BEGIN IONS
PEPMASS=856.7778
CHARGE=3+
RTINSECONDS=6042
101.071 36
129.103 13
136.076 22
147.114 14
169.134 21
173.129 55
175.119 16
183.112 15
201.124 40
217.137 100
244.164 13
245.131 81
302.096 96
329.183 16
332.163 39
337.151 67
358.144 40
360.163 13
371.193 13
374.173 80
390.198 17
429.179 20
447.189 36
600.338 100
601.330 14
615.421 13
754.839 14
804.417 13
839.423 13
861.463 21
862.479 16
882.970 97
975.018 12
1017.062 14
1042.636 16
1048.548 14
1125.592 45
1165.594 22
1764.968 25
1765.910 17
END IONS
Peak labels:
147.114,y1
390.198,y3
600.338,y5
882.970,y15++
975.018,y17++
1048.548,y18++
245.131,b2
374.173,b3
129.103,y1-H2O
217.137,a2
332.163,internal M[+15.9949]AI
447.189,internal EVM[+15.9949]A
Putative IDs: {"IMEVM[+15.9949]AIPFLTIHENNVPINEK": "fairly high, 90%"}
Modifications: oxidation on M5 | Formula: C115H186N28O34S2 | Bonds covered: 8 of 21 | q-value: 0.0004 | Precursor neutral mass: 2567.312 Da | Residues whose order the peaks leave open: I1-M2, A6-I7, P8-V17, P18-I19, N20-E21

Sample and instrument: The specimen is from Arabidopsis thaliana. Sample details: strain: Columbia-0; genotype: wild type. The digesting enzyme was trypsin. Run on Q Exactive HF, fragmented with HCD.